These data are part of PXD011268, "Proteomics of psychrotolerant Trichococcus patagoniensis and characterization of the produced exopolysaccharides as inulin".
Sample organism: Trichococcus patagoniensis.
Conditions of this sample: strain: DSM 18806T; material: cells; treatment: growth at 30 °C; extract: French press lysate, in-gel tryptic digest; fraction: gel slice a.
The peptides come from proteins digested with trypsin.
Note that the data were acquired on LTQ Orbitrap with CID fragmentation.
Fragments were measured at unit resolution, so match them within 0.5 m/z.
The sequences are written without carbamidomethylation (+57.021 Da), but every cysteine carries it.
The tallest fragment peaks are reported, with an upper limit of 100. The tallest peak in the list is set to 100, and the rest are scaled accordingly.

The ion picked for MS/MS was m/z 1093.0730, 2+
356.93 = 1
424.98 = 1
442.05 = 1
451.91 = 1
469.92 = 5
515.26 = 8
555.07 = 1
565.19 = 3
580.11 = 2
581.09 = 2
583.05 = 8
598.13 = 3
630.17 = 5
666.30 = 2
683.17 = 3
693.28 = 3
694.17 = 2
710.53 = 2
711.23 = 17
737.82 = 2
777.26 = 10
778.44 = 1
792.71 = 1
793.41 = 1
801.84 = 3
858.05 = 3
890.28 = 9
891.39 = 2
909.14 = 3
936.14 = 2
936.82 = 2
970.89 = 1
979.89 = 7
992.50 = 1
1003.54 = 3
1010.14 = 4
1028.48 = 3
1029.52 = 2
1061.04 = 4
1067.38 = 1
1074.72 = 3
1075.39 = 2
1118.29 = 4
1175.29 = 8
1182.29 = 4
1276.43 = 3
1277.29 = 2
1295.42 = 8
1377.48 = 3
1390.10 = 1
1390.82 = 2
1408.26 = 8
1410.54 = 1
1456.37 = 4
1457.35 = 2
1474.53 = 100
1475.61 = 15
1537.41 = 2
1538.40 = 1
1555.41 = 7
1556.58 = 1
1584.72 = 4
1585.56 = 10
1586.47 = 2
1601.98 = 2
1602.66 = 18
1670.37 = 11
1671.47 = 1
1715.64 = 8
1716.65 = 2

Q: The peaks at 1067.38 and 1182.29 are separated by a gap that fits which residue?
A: The gap equals 114.91 and corresponds to aspartate (D), which has a residue mass of 115.03.

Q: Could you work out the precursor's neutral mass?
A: Subtract 1.00728 from the m/z and multiply the result by 2: 2184.131 Da.

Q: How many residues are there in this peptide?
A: 20 residues.

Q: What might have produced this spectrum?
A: ILSGVIQPTTGDIIM(ox)DPNER - high, 99%

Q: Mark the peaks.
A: y4 (515.26), y5 (630.17), y6 (777.26), y7 (890.28), y9 (1118.29), y10 (1175.29), y11 (1276.43), y12 (1377.48), y13 (1474.53), y13(2+) (737.82), y14 (1602.66), y14(2+) (801.84), y15 (1715.64), y18(2+) (979.89), b5 (469.92), b6 (583.05), b7 (711.23), b9 (909.14), b11 (1067.38), b12 (1182.29), b13 (1295.42), b16 (1670.37), y13-H2O (1456.37), y14-H2O (1584.72), y14-NH3 (1585.56), b6-H2O (565.19), b7-H2O (693.28), a7 (683.17), y6 13C (778.44), y11 13C (1277.29), y13-H2O 13C (1457.35), y13 13C (1475.61), y14-NH3 13C (1586.47), b16 13C (1671.47), y15 13C (1716.65)

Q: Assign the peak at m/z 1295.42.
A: That's b13 at m/z 1295.42, in other words the first 13 residues (ILSGVIQPTTGDI), charge 1+.